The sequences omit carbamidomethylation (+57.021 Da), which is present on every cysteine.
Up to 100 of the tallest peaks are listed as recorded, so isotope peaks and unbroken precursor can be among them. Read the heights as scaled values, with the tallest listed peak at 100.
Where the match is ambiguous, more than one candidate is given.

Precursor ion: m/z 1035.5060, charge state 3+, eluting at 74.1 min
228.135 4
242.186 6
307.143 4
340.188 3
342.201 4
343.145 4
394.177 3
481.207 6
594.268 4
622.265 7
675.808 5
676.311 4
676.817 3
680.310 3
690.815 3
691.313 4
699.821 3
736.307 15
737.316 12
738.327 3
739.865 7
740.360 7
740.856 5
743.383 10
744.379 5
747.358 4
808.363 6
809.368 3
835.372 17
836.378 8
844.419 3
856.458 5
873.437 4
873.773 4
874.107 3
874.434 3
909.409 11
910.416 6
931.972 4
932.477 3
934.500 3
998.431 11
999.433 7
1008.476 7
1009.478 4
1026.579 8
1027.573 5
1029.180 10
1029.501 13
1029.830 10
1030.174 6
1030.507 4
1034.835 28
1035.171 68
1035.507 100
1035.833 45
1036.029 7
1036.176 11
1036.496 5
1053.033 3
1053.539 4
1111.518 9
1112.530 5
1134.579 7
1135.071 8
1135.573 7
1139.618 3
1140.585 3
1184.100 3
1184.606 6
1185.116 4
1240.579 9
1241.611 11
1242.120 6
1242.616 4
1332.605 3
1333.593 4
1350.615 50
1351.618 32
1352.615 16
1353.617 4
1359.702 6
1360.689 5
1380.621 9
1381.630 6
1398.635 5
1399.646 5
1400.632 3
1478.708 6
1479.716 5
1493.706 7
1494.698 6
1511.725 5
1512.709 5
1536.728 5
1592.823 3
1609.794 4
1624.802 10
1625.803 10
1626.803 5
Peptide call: ALWDHN[+0.9840]VYLEGTLLKPNMVTAGAQSSCK
Certainty: 0.95
Competing matches: none in contention
Chemical formula: C136H214N36O43S2
Monoisotopic mass: 3103.5107 Da
Precursor error: -4.7 ppm
Share of listed intensity explained: 53%
Cleavages seen: 16 of 27
Protein match: Fructose-bisphosphate aldolase (PSYICH_LOCUS3347, A0A9P0G9X2)
Protein positions: 216-243
Measured neutral mass: 3103.496 Da
Order not fixed by the main ion series: A1-H5, L9-E10, G11-T12, P16-M18, A23-Q24, C27-K28
Assigned peaks: 307.143 y2, 394.177 y3, 481.207 y4, 680.310 y6, 808.363 y8, 909.409 y9, 1008.476 y10, 1350.615 y13, 675.808 y13++, 1478.708 y14, 739.865 y14++, 931.972 y18++, 1053.033 y20++, 1134.579 y21++, 1184.100 y22++, 1241.611 y23++, 1400.632 b12, 1184.606 b21++, 1332.605 y13-H2O, 1333.593 y13-NH3, 844.419 y16-NH3++, 1609.794 b14-NH3, 1140.585 b20-NH3++, 1029.501 p-H2O+++, 1035.507 p+++, 242.186 int(LK), 343.145 int(PNM), 676.311 y13++ isotope, 676.817 y13++ 2nd isotope, 809.368 y8 isotope, 910.416 y9 isotope, 932.477 y18++ isotope, 1009.478 y10 isotope, 1029.830 p-H2O+++ isotope, 1035.833 p+++ isotope, 1036.176 p+++ 2nd isotope, 1053.539 y20++ isotope, 1135.071 y21++ isotope, 1135.573 y21++ 2nd isotope, 1185.116 b21++ isotope, 1242.120 y23++ isotope, 1242.616 y23++ 2nd isotope, 1351.618 y13 isotope, 1352.615 y13 2nd isotope, 1353.617 y13 3rd isotope, 1479.716 y14 isotope

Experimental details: This sample is of Psylliodes chrysocephalus origin. Conditions of this sample: material: whole body, adult females (pool of 4). Proteins were cut into peptides with trypsin. Peptides were fragmented with HCD and the spectra were recorded on Q Exactive.